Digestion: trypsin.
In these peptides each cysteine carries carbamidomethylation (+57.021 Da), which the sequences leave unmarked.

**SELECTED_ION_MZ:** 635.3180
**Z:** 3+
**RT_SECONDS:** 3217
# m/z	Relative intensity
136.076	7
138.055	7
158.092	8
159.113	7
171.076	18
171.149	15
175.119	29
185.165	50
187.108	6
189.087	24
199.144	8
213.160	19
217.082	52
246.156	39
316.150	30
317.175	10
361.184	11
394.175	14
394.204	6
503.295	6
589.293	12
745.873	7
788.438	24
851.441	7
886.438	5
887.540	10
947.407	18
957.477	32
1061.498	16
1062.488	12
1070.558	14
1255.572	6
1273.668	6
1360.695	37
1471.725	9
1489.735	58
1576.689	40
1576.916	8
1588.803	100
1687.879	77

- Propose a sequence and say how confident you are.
  TDVVESWIADRETQVR - 0.90

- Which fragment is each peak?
  158.092 (y1-NH3), 171.149 (VV-CO internal), 175.119 (y1), 189.087 (a2), 199.144 (VV internal), 217.082 (b2), 316.150 (b3), 503.295 (y4), 788.438 (y6), 886.438 (y7-NH3), 957.477 (y8-NH3), 1070.558 (y9-NH3), 1273.668 (y10), 1360.695 (y11), 1471.725 (y12-H2O), 1489.735 (y12), 1588.803 (y13), 1687.879 (y14)

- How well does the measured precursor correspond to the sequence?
  Calculated m/z: 635.3218; error: -6.0 ppm.

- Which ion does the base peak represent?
  For m/z 1588.803, the assignment is y13: the last 13 residues (VESWIADRETQVR), charge 1+.

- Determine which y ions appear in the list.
  y1, y4, y6, y10, y11, y12, y13 and y14.